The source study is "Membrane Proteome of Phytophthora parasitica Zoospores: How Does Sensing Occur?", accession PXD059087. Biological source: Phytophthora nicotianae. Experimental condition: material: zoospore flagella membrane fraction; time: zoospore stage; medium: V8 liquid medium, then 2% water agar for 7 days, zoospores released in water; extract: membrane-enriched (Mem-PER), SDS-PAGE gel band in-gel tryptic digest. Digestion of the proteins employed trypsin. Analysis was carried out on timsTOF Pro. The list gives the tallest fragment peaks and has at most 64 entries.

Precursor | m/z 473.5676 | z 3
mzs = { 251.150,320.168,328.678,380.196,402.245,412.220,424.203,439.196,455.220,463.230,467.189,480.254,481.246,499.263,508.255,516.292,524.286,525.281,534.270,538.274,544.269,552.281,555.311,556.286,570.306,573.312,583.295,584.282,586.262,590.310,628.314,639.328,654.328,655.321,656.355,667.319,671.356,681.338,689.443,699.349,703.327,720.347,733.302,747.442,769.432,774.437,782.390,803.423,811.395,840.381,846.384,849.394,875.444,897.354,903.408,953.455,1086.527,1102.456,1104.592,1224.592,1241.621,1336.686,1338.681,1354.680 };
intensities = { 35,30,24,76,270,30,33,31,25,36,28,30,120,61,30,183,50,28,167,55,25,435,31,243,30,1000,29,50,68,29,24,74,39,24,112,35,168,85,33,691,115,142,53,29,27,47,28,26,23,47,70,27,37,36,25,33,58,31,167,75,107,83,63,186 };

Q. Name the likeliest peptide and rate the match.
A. LHETAFM[Oxidation]GNGLGR, 0.99

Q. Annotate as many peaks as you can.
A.
mz,ion
251.150,b2
380.196,b3
402.245,y4
439.196,internal HETA
463.230,b4-18
481.246,b4
499.263,y5-17
516.292,y5
524.286,a5
534.270,b5-18
552.281,b5
556.286,y6-17
573.312,y6
656.355,y7-64
671.356,a6
681.338,b6-18
699.349,b6
703.327,y7-17
720.347,y7
782.390,b7-64
803.423,y8-64
846.384,b7
903.408,b8
953.455,b9-64

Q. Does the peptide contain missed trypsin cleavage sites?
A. No site was missed.